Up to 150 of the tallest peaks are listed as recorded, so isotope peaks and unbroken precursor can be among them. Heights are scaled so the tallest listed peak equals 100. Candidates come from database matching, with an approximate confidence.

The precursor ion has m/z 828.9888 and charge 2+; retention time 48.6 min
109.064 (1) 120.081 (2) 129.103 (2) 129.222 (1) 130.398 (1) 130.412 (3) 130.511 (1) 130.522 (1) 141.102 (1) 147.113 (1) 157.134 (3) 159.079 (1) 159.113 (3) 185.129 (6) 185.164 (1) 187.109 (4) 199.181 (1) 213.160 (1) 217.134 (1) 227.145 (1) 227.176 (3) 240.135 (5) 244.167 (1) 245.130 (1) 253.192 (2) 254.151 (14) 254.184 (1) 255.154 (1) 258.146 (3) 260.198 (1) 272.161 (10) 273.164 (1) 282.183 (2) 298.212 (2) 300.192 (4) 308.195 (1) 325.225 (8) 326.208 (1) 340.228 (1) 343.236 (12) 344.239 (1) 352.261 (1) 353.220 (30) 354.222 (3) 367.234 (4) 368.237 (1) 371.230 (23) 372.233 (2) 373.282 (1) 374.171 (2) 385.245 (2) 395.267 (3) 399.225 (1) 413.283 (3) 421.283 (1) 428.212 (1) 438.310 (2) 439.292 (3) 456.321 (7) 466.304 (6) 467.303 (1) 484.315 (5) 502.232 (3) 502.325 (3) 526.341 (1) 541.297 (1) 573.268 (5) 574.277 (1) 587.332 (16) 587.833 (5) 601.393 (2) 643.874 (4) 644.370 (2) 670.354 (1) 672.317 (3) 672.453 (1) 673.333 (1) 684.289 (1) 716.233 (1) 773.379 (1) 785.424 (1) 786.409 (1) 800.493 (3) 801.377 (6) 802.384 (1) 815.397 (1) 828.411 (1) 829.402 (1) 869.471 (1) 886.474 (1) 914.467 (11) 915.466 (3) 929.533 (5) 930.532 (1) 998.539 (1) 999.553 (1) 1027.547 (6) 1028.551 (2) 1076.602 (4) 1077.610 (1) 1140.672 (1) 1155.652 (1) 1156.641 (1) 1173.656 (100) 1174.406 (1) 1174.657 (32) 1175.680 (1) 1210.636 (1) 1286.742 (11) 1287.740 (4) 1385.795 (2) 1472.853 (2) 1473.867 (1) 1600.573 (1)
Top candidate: LASVIPFEQAVELLK, probability 99%
Monoisotopic mass: 1655.9498 Da
Error: +8.0 ppm
Matched intensity: 80%
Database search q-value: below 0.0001
Source protein: Pyruvate:ferredoxin oxidoreductase (poR, Q726T1)
Species: Nitratidesulfovibrio vulgaris
Neutral mass: 1655.963 Da
Residues whose order the peaks leave open: L1-A2, Q9-A10
Peak annotations: 147.113 = y1 +K; 260.198 = y2 +L; 373.282 = y3 +L; 502.325 = y4 +E; 601.393 = y5 +V; 800.493 = y7 +QA; 929.533 = y8 +E; 1076.602 = y9 +F; 1173.656 = y10 +P; 587.332 = y10(2+); 1286.742 = y11 +I; 643.874 = y11(2+); 1472.853 = y13 +SV; 185.129 = b2 +LA; 272.161 = b3 +S; 371.230 = b4 +V; 484.315 = b5 +I; 1155.652 = b11; 129.103 = y1-H2O; 1156.641 = y10-NH3; 254.151 = b3-H2O; 353.220 = b4-H2O; 466.304 = b5-H2O; 157.134 = a2; 244.167 = a3; 343.236 = a4; 456.321 = a5; 159.079 = int(AS); 159.113 = int(SV-CO); 185.164 = int(VI-CO); 187.109 = int(SV); 199.181 = int(LL-CO); 213.160 = int(VI); 217.134 = int(PF-CO); 227.176 = int(LL); 240.135 = int(ASV-H2O); 245.130 = int(PF); 258.146 = int(ASV); 282.183 = int(SVI-H2O); 300.192 = int(SVI); 374.171 = int(PFE); 428.212 = int(EQAV); 502.232 = int(PFEQ); 573.268 = int(PFEQA); 120.081 = immonium F; 255.154 = b3-H2O+i; 273.164 = b3+i; 344.239 = a4+i; 354.222 = b4-H2O+i; 372.233 = b4+i; 467.303 = b5-H2O+i; 587.833 = y10(2+)+i; 644.370 = y11(2+)+i; 930.532 = y8+i; 1077.610 = y9+i; 1174.657 = y10+i; 1287.740 = y11+i; 1473.867 = y13+i

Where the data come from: The study's record names Nitratidesulfovibrio vulgaris str. Hildenborough and Methanococcus maripaludis S2. Sample conditions: material: whole cells; medium: CCMA medium, anaerobic, 37 °C; time: stationary phase. Proteins were subjected to digestion with trypsin. How were the spectra acquired? On Orbitrap Exploris 480, using HCD.